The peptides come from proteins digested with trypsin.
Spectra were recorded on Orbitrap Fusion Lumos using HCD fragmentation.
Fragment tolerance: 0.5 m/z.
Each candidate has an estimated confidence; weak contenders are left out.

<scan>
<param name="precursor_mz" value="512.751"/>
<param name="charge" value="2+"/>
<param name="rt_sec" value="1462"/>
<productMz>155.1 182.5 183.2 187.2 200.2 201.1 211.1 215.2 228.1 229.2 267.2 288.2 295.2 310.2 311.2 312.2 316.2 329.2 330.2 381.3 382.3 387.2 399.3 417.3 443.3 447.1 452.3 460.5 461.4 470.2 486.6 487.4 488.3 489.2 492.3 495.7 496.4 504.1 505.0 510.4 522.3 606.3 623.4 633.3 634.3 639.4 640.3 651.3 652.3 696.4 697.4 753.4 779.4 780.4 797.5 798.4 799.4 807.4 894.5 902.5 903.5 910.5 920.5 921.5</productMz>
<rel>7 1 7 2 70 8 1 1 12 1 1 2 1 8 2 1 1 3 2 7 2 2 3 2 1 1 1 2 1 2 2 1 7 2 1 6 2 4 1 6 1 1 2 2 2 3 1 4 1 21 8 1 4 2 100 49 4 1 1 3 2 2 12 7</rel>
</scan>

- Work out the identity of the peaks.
  y2 +YK: 310.2
y3 +A: 381.3
y4 +E: 510.4
y5 +E: 639.4
y6 +G: 696.4
y7 +T: 797.5
y7^2+: 399.3
b2 +NI: 228.1
b3 +T: 329.2
y7-18: 779.4
a2: 200.2
parent-18^2+: 504.1
y3 isotope: 382.3
y5 isotope: 640.3
y7 isotope: 798.4

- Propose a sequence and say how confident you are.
  NITGEEAYK 99%

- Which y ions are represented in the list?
  y2, y3, y4, y5, y6 and y7.

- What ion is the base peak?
  At m/z 797.5: y7, corresponding to the last 7 residues (TGEEAYK), charge 1+.

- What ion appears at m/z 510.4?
  m/z 510.4: y4, the last 4 residues (EAYK), charge 1+.

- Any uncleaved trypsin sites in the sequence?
  Missed sites: 0.